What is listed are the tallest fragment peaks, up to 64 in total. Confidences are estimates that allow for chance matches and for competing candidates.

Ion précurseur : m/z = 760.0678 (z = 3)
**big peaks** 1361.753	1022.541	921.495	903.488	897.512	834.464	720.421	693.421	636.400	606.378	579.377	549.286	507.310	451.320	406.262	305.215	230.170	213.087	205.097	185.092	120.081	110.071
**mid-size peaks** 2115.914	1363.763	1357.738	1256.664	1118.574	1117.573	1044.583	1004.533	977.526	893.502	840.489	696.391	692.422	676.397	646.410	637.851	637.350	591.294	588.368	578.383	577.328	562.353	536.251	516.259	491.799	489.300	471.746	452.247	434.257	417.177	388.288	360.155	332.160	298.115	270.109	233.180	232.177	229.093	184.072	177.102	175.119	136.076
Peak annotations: 451.320 [y1] | 579.377 [y2] | 636.400 [y3] | 693.421 [y4] | 840.489 [y5] | 897.512 [y6] | 1044.583 [y7] | 1256.664 [y9] | 406.262 [b1] | 507.310 [b2] | 606.378 [b3] | 720.421 [b4] | 834.464 [b5] | 921.495 [b6] | 1022.541 [b7] | 562.353 [y2-17] | 676.397 [y4-17] | 489.300 [b2-18] | 588.368 [b3-18] | 903.488 [b6-18] | 1004.533 [b7-18] | 578.383 [a3] | 692.422 [a4] | 893.502 [a6] | 177.102 [internal-FG-28] | 185.092 [internal-PD-28] | 205.097 [internal-FG] | 213.087 [internal-PD] | 229.093 [internal-NN] | 360.155 [internal-PDF] | 417.177 [internal-PDFG] | 120.081 [imm(F)] | 305.215 [cleaved tag]
Possible sequences:
#1 [TMTpro]-TTVNNSTPDFGFGGQK[TMTpro]: 99%
Mods: a TMTpro tag on the N-terminus and a TMTpro tag on K16; Formula: C88[13C]14H158N22[15N]4O32; Calculated mass: 2277.1887 Da; Precursor error: -3.1 ppm; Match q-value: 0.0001; Source protein: Far upstream element-binding protein 2 (KHSRP, Q92945); Residues: 94-109; Protein's organism: Homo sapiens; Peptide ends: one end was not made by the enzyme; Residues whose order the peaks leave open: P8-D9

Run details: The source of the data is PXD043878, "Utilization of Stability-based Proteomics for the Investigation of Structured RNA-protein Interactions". Taxon: Homo sapiens. The sample: strain: LNCaP; material: nuclear lysate. Protein cleavage by trypsin. Fragment spectra were generated by HCD and measured on Orbitrap Exploris 480.